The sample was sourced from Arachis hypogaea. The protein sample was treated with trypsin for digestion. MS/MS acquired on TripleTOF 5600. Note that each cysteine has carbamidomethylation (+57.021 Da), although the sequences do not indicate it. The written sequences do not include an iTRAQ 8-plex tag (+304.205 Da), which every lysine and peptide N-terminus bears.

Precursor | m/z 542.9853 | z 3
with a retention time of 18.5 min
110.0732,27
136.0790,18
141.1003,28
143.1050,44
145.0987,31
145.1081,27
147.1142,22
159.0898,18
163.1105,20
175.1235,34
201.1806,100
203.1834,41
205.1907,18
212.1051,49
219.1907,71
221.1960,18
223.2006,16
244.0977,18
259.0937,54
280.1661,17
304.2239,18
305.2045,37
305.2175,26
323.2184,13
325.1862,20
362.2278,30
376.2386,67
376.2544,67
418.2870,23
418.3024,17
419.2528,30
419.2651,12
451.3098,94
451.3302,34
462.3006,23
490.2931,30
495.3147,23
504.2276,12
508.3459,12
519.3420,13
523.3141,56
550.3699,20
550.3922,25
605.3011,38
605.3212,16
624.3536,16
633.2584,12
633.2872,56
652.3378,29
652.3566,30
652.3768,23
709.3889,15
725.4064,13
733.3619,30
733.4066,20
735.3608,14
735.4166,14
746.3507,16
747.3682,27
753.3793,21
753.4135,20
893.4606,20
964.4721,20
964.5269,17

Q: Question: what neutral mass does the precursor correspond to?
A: The calculation (m/z − 1.00728) × 3 returns 1625.934 Da.

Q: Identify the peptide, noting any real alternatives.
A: AFETPNLVK (confident)

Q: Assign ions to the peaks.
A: 451.3098 -> y1; 550.3922 -> y2; 376.2544 -> b1; 523.3141 -> b2; 652.3566 -> b3; 753.4135 -> b4; 495.3147 -> a2; 624.3536 -> a3

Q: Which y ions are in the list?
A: y1 and y2.